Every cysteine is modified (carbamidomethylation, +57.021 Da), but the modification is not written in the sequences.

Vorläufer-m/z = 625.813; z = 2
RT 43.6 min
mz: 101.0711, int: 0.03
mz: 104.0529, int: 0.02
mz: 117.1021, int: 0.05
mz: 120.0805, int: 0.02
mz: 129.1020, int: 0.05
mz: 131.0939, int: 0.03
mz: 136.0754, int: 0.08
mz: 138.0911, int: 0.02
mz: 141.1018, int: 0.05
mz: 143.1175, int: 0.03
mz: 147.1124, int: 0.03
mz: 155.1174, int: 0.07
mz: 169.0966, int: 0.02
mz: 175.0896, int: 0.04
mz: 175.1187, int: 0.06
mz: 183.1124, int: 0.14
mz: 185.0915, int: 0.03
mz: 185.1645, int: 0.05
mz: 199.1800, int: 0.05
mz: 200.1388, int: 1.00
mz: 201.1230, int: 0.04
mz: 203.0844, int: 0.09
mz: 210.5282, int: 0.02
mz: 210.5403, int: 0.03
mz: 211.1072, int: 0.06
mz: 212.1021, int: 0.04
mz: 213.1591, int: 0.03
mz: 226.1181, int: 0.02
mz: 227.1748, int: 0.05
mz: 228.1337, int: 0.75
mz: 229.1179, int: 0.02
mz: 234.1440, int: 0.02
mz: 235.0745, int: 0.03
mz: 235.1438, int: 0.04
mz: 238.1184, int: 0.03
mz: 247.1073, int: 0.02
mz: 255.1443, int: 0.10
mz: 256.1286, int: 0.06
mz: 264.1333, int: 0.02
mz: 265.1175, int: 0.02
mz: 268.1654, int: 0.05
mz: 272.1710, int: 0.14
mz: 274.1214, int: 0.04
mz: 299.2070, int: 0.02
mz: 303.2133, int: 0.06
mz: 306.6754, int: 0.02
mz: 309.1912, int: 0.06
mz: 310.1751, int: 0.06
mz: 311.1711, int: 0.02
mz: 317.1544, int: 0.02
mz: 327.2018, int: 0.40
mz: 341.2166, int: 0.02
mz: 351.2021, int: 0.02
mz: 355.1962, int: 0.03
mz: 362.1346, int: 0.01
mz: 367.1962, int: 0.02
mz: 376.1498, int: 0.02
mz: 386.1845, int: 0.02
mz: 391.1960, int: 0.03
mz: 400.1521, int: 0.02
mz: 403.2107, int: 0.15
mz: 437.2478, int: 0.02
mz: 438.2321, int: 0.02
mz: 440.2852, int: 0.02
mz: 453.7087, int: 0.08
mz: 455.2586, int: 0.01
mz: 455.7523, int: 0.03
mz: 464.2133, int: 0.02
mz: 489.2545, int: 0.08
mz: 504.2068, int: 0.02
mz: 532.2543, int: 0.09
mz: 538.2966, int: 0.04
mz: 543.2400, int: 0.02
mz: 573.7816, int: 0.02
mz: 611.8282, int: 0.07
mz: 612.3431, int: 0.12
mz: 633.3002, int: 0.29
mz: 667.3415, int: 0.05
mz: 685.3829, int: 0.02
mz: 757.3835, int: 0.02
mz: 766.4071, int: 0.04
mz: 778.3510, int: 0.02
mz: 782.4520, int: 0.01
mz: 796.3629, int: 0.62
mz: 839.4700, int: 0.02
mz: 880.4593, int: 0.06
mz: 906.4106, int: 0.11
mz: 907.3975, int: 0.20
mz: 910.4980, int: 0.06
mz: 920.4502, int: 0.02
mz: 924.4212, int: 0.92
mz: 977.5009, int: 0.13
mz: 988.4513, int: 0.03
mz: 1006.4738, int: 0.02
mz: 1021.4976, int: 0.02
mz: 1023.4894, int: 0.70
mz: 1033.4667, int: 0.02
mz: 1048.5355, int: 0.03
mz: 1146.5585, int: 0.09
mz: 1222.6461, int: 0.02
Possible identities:
* NLVQYTEMPR (prob. 99%)
Formula: C54H87N15O17S
Calculated mass: 1249.6125 Da
From protein: Epoxide hydrolase 1-like (LOC116306879, A0A6P8IZD5)
Position in protein: 659-668
Precursor neutral mass: 1249.611 Da
Residues whose order the peaks leave open: N1-L2
Marked peaks: {"175.1187": "y1+", "272.1710": "y2+", "403.2107": "y3+", "532.2543": "y4+", "633.3002": "y5+", "317.1544": "y5++", "796.3629": "y6+", "924.4212": "y7+", "1023.4894": "y8+", "228.1337": "b2+", "327.2018": "b3+", "455.2586": "b4+", "255.1443": "y2-NH3+", "386.1845": "y3-NH3+", "778.3510": "y6-H2O+", "906.4106": "y7-H2O+", "907.3975": "y7-NH3+", "453.7087": "y7-H2O++", "211.1072": "b2-NH3+", "309.1912": "b3-H2O+", "310.1751": "b3-NH3+", "437.2478": "b4-H2O+", "438.2321": "b4-NH3+", "200.1388": "a2+", "299.2070": "a3+", "185.1645": "internal LV-CO", "213.1591": "internal LV", "247.1073": "internal YT-H2O", "265.1175": "internal YT", "341.2166": "internal LVQ", "362.1346": "internal TEM", "391.1960": "internal VQY", "101.0711": "immonium Q", "104.0529": "immonium M", "136.0754": "immonium Y"}
Further peaks fit a co-eluting peptide: MAAPNVETYVR [z=2] - b2+ 203.0844, b3+ 274.1214, y4+ 538.2966, y5+ 667.3415, y6+ 766.4071, y8+ 977.5009, y9+ 1048.5355

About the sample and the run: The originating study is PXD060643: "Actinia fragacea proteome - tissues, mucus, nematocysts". The analysed material came from Actinia fragacea. Sample details: material: nematocysts; extract: SDT buffer protein extract, trypsin digest. Protein digestion was performed with trypsin. Spectra were acquired on Q Exactive HF.